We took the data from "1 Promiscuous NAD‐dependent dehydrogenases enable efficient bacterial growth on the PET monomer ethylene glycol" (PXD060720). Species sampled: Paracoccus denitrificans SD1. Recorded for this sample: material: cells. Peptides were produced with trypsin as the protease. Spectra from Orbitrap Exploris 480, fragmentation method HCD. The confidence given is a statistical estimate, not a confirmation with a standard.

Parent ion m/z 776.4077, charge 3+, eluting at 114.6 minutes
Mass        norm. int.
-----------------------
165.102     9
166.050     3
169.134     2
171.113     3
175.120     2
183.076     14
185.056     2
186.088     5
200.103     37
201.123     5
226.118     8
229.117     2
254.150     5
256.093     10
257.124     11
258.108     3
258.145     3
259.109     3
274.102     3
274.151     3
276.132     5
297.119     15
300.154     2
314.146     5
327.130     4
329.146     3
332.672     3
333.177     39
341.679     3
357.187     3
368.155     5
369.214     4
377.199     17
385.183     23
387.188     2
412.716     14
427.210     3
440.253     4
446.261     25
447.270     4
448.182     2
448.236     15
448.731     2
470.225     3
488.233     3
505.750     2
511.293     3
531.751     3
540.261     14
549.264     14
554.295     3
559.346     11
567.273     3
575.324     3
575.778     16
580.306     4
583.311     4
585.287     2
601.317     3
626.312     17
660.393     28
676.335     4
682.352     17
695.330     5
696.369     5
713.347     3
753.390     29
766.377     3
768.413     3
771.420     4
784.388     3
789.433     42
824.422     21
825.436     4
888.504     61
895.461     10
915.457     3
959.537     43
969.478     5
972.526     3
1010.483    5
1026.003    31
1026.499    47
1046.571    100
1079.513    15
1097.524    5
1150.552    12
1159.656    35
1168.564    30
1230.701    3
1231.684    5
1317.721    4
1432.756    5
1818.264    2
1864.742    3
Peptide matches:
- AQGGAPSLAAADSAISAVETLIGEK | high, 99%
Chemical formula: C99H167N27O37 | Precursor mass error: -0.1 ppm | Backbone bonds with an ion: 19 of 24 | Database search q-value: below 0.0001 | From protein: Alanine--tRNA ligase (alaS, A1AZL6) | Location: 860-884
Peak labels:
* 171.113 = internal-AV
* 183.076 = b2-NH3
* 186.088 = internal-QG
* 200.103 = b2
* 201.123 = internal-SL
* 226.118 = internal-GAP
* 229.117 = internal-VE
* 256.093 = internal-ADS-H2O
* 257.124 = b3
* 258.108 = internal-AAD
* 258.145 = y2-H2O
* 274.102 = internal-ADS
* 297.119 = b4-NH3
* 300.154 = internal-AVE
* 314.146 = b4
* 329.146 = internal-AAAD
* 333.177 = y3
* 357.187 = a5
* 368.155 = b5-NH3
* 369.214 = internal-APSL
* 385.183 = b5
* 387.188 = internal-DSAI
* 440.253 = internal-PSLAA
* 446.261 = y4
* 559.346 = y5
* 660.393 = y6
* 682.352 = b8
* 753.390 = b9
* 771.420 = y7-H2O
* 789.433 = y7
* 824.422 = b10
* 888.504 = y8
* 895.461 = b11
* 959.537 = y9
* 1010.483 = b12
* 1046.571 = y10
* 1079.513 = b13-H2O
* 1097.524 = b13
* 1150.552 = b14-H2O
* 1159.656 = y11
* 1168.564 = b14
* 1230.701 = y12
* 1317.721 = y13
* 1432.756 = y14